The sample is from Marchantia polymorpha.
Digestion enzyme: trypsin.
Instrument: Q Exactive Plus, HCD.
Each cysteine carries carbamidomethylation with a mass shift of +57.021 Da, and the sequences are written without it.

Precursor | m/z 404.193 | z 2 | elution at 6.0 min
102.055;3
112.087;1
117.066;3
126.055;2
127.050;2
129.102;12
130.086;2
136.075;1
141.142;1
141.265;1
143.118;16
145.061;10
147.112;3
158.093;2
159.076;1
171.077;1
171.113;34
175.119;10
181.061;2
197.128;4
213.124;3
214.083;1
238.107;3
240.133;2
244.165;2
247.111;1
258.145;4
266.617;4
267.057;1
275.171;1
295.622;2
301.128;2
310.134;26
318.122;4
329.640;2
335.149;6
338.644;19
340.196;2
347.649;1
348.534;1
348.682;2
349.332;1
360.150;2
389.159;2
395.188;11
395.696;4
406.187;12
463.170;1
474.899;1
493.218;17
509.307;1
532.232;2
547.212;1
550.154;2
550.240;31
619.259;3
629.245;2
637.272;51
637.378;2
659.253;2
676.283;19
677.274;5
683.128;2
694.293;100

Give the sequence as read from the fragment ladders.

For the precursor at m/z 404.193 in charge state 2+, the neutral mass is 806.371 Da.

y series, read from the C-terminus, beginning at water plus a proton (19.018):
y1 175.119: +156.101 = R
y2 335.149: +160.030 = C(+57.02)
y3 406.187: +71.038 = A
y4 493.218: +87.031 = S
y5 550.240: +57.022 = G
y6 637.272: +87.032 = S
y7 694.293: +57.021 = G
Difference between MH+ and the last y ion: 113.09 = L/I

The b series goes from the N-terminus, and its starting value is a proton (1.007):
b2 171.113: +170.106 = possibly A + V, or G + L/I (order not shown)
b3 258.145: +87.032 = S

Assigned peptide LGSGSACR, theoretical mass 806.370 Da. The mass differences alone cannot distinguish L from I.

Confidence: 99%
What each peak is: 112.087 Imm-R-NH3; 117.066 GS-CO internal; 127.050 GS-H2O internal; 143.118 a_2; 145.061 GS internal; 158.093 y_1-NH3; 159.076 SA internal; 171.113 b_2; 175.119 y_1; 238.107 y_4-H2O 2+; 240.133 b_3-H2O; 247.111 y_4 2+; 258.145 b_3; 266.617 y_5-H2O 2+; 310.134 y_6-H2O 2+; 318.122 y_2-NH3; 335.149 y_2; 338.644 y_7-H2O 2+; 347.649 y_7 2+; 389.159 y_3-NH3; 395.188 p-H2O 2+; 406.187 y_3; 493.218 y_4; 532.232 y_5-H2O; 550.240 y_5; 619.259 y_6-H2O; 637.272 y_6; 676.283 y_7-H2O; 694.293 y_7